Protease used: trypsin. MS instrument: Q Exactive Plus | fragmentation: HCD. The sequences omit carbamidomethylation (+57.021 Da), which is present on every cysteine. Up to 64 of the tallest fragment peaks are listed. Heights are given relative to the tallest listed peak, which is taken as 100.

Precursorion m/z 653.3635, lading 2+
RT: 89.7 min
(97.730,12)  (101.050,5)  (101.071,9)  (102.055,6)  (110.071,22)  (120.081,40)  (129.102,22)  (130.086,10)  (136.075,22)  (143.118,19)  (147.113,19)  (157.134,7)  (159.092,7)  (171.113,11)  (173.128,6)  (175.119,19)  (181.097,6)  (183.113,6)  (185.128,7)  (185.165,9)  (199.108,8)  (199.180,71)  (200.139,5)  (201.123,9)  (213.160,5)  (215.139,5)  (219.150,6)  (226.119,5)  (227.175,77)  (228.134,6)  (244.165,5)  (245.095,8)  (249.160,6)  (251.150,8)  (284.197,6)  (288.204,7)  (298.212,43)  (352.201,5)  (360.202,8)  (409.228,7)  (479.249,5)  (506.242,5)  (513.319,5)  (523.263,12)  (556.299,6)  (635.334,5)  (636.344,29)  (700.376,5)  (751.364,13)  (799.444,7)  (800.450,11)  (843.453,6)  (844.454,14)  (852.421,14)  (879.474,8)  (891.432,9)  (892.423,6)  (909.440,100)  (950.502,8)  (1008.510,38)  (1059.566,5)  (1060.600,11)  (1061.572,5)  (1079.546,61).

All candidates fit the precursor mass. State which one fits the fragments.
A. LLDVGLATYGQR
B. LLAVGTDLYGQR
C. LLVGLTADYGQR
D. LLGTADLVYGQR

B, which is LLAVGTDLYGQR.

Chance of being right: 0.99
Annotated peaks:
101.071 → imm. Q
136.075 → imm. Y
143.118 → internal AV-CO
157.134 → internal LA-CO
171.113 → internal AV
175.119 → y1
185.128 → internal LA
199.180 → a2
227.175 → b2
228.134 → internal AVG
284.197 → internal LAV
298.212 → b3
360.202 → y3
523.263 → y4
636.344 → y5
751.364 → y6
852.421 → y7
891.432 → y8-H2O
892.423 → y8-NH3
909.440 → y8
1008.510 → y9
1079.546 → y10